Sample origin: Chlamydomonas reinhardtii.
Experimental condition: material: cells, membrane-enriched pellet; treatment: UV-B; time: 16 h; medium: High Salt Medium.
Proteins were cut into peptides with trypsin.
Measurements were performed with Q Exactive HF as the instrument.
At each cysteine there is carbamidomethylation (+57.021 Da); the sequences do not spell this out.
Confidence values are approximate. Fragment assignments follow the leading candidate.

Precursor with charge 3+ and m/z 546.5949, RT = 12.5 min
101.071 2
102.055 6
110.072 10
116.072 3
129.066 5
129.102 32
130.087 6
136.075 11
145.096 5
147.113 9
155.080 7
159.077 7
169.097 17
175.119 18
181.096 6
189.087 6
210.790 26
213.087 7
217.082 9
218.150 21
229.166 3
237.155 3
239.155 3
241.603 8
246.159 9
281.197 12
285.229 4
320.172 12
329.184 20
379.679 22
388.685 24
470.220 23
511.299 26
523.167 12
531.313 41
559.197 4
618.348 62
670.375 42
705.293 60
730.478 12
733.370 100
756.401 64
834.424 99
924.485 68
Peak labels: y(1) at 147.11, y(2) at 218.15, y(5) at 531.31, y(6) at 618.35, y(7) at 733.37, y(8) at 834.42, b(6) at 705.29, y(1)-H2O at 129.10, y(1)-NH3 at 130.09, y(3)-H2O at 329.18, int. SA at 159.08, int. TD-CO at 189.09, int. TD at 217.08, E immonium at 102.06
Sequences that fit:
1. TCKEEGVTDSALEAK (prob. 0.99)
Mods: only the fixed ones | Elemental formula: C66H112N18O28S | Monoisotopic mass: 1636.7614 Da | Cleavages seen: 7 of 14 | Observed mass: 1636.763 Da | Order not shown by the fragments: T1-G6, A11-E13